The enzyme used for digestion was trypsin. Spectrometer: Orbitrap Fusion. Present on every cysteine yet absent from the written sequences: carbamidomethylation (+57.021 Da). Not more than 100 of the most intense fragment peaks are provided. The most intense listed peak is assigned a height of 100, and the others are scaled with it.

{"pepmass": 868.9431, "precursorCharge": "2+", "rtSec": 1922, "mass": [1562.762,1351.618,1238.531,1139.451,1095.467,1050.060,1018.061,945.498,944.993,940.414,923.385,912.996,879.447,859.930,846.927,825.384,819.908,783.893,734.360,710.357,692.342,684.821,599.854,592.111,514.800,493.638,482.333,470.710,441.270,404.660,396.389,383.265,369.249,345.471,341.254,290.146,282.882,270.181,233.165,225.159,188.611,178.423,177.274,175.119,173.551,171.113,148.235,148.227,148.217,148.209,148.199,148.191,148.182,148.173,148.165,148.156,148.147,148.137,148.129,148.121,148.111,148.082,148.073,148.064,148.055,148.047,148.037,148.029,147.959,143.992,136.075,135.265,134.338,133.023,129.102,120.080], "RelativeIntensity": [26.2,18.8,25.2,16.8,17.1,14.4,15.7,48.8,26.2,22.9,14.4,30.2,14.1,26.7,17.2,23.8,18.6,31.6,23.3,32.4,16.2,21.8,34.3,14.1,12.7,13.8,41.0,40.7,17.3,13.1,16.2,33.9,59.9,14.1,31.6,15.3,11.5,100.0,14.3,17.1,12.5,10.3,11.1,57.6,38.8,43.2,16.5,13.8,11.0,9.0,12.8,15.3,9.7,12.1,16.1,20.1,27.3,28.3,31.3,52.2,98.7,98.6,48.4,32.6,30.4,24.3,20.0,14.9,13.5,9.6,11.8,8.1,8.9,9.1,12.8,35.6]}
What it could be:
1. VAVVIVTDDDTYRDR: 0.99
Modified residues: none; Chemical formula: C74H121N21O27; Calculated mass: 1735.8741 Da; Mass error: -1.4 ppm; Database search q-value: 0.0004; Observed mass: 1735.872 Da
Assigned peaks: 136.075 -> imm Y, 171.113 -> b2, 175.119 -> y1, 270.181 -> b3, 290.146 -> y2, 341.254 -> a4, 369.249 -> b4, 383.265 -> AVVI internal, 470.710 -> y7 2+, 482.333 -> b5, 684.821 -> y11 2+, 692.342 -> y5-H2O, 710.357 -> y5, 734.360 -> y12 2+, 783.893 -> y13 2+, 825.384 -> y6, 859.930 -> precursor-H2O 2+, 923.385 -> y7-NH3, 940.414 -> y7, 1139.451 -> y9-NH3, 1238.531 -> y10-NH3, 1351.618 -> y11-NH3, 1562.762 -> b14